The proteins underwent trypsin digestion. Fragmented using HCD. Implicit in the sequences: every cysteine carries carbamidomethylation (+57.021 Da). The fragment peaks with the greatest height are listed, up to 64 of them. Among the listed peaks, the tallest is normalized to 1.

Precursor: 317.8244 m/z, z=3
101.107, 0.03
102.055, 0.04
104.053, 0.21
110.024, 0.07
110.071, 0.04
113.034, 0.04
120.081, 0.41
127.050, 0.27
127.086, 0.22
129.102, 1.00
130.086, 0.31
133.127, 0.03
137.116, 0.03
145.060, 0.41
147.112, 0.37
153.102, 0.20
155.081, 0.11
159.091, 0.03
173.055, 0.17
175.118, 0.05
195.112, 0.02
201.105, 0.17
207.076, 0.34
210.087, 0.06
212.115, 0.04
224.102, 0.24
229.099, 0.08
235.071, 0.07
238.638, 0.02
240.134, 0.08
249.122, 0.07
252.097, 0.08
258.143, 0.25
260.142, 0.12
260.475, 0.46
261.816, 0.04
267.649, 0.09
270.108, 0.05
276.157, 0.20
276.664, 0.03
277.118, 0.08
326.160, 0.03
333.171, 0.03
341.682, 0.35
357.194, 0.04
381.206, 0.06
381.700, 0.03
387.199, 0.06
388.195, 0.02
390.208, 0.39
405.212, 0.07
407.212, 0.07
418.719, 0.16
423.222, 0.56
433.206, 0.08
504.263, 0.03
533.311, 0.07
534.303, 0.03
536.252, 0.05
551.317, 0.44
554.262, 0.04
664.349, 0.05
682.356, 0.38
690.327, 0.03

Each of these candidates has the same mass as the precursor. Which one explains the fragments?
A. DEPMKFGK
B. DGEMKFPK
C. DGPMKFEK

The answer is C.

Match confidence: 0.99
What each peak is:
ion	m/z
imm K	101.107
imm E	102.055
imm M	104.053
imm F	120.081
int(GP-CO)	127.086
y1-H2O	129.102
y1-NH3	130.086
a2	145.060
y1	147.112
int(GP)	155.081
b2	173.055
int(PM-CO)	201.105
y3 2+	212.115
int(PM)	229.099
int(FE-CO)	249.122
b3-H2O	252.097
y2-H2O	258.143
int(MK)	260.142
y6 3+	260.475
y4-NH3 2+	267.649
b3	270.108
y2	276.157
int(FE)	277.118
y5-NH3 2+	333.171
y5 2+	341.682
int(PMK)	357.194
y6-H2O 2+	381.206
y6 2+	390.208
y3-H2O	405.212
int(MKF)	407.212
y7 2+	418.719
y3	423.222
int(PMKF)	504.263
y4-H2O	533.311
int(MKFE)	536.252
y4	551.317
y5-H2O	664.349
y5	682.356